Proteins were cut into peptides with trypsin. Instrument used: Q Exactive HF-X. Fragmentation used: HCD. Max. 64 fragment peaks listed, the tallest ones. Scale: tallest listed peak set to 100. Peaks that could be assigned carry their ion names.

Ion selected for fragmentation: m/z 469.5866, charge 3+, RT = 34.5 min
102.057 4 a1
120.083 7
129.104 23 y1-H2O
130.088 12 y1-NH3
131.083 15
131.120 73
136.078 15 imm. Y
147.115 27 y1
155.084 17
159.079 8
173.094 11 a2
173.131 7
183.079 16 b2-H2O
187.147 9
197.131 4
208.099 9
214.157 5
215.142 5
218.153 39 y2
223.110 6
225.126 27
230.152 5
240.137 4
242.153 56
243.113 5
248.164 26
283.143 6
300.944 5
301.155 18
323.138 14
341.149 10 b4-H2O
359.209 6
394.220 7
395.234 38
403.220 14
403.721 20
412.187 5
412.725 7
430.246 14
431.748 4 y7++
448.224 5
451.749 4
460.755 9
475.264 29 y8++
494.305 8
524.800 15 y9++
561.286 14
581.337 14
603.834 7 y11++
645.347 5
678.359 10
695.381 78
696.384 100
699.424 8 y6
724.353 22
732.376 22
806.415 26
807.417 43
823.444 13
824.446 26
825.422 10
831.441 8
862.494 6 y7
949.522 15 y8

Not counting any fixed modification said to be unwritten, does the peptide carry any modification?
No reportable modification.

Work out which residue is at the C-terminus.
Lysine, symbol K.

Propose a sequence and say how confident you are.
#1 EAGTVSYLRPDAK 0.99
Likely also present: LTYMAPSR (2+, m/z 469.75): 215.142 is b2 | 359.209 is y3 | 430.246 is y4 | 561.286 is y5 | 724.353 is y6